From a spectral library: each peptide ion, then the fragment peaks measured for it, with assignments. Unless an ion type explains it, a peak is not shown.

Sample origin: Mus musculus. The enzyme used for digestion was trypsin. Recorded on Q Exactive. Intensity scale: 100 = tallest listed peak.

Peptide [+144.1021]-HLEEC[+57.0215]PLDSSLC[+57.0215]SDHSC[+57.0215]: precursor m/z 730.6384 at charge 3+
[110.071,66.8] <immonium H>
[133.043,55.6] <immonium C(cam)>
[145.109,20.3] <tag ion>
[179.049,17.0] <y1>
[183.149,73.0] <int(PL-28)>
[211.144,18.6] <int(PL)>
[225.098,43.6] <int(HS)>
[253.093,29.4] <int(DH)>
[262.651,14.0] <b3^2+>
[266.080,22.2] <y2>
[282.168,56.1] <b1>
[290.080,9.9] <int(EC[+57.0215])>
[322.114,19.6] <int(SDH-18)>
[326.171,63.9] <int(PLD)>
[340.125,26.2] <int(SDH)>
[363.097,15.5] <int(C[+57.0215]SD)>
[385.129,34.0] <y3-18>
[395.252,47.9] <b2>
[398.181,9.7] <b5-18^2+>
[403.139,58.0] <y3>
[407.187,42.9] <b5^2+>
[427.157,12.0] <int(SDHS)>
[496.300,8.6] <a3>
[500.156,29.8] <y4-18>
[518.166,16.8] <y4>
[524.295,72.2] <b3>
[587.188,29.3] <y5-18>
[605.198,29.2] <y5>
[625.343,14.7] <a4>
[653.338,100.0] <b4>
[747.217,15.1] <y6-18>
[765.229,49.2] <y6>
[785.373,37.0] <a5>
[813.369,98.0] <b5>
[878.312,16.7] <y7>
[965.345,12.3] <y8>
[1052.377,14.6] <y9>
[1167.404,13.4] <y10>
Probability: 99%

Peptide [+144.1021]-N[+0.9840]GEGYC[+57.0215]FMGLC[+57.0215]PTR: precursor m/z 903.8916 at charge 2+
[120.081,39.5] <immonium F>
[133.043,43.6] <immonium C(cam)>
[136.076,20.9] <immonium Y>
[145.109,52.8] <tag ion>
[158.092,25.1] <y1-17>
[171.113,18.2] <int(GL)>
[175.119,100.0] <y1>
[259.139,26.6] <y2-17>
[260.136,84.7] <b1>
[308.106,22.3] <int(C[+57.0215]F)>
[317.158,32.1] <b2>
[336.139,14.6] <int(FMG)>
[356.193,79.5] <y3-17>
[373.219,66.2] <y3>
[418.206,40.1] <a3>
[446.200,68.3] <b3>
[485.211,16.7] <b4-18>
[503.222,71.5] <b4>
[516.224,40.5] <y4-17>
[533.250,45.0] <y4>
[638.291,70.5] <a5>
[646.334,17.8] <y5>
[666.286,60.5] <b5>
[703.357,56.1] <y6>
[798.324,29.6] <a6>
[826.317,51.3] <b6>
[834.396,47.5] <y7>
[945.392,24.7] <a7>
[973.385,33.5] <b7>
[981.467,41.6] <y8>
[1104.425,18.8] <b8>
[1141.494,78.5] <y9>
[1161.445,26.9] <b9>
[1304.560,15.7] <y10>
[1361.582,53.5] <y11>
[1490.627,13.1] <y12>
[1547.643,73.2] <y13>
Probability: 99%